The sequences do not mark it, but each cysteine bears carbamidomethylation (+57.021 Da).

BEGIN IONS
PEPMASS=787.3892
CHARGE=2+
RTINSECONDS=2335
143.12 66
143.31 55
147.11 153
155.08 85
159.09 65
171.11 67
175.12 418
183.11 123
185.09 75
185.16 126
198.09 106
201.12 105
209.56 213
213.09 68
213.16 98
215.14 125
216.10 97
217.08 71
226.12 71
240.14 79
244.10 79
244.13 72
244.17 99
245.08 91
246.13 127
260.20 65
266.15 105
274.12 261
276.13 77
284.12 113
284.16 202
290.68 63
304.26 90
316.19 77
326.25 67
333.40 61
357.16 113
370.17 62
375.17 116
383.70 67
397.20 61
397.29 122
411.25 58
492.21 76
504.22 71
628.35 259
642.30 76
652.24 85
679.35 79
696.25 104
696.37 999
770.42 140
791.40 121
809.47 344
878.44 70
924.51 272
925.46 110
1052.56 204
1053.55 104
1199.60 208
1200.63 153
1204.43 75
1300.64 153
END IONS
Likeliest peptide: ICTFQDIPSTHVR (secure)
Modified residues: only the fixed ones | Molecular formula: C68H108N20O21S | Matched intensity: 39% | Protein's organism: Homo sapiens | Cleavage: one end was not made by the enzyme | Order not fixed by the main ion series: I1-C2, Q5-D6, P8-T10, H11-V12
Peak assignments: 175.12 = y1, 246.13 = a2, 274.12 = b2, 357.16 = b3-H2O, 375.17 = b3, 411.25 = y3, 504.22 = b4-H2O, 642.30 = b11-NH3²⁺, 679.35 = y6-NH3, 696.37 = y6, 809.47 = y7, 1052.56 = y9, 1199.60 = y10, 1300.64 = y11

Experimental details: Species: Homo sapiens. Experimental condition: material: whole ejaculate; clinical group: healthy normozoospermic fertile. Protein cleavage by trypsin. Run on Q Exactive HF.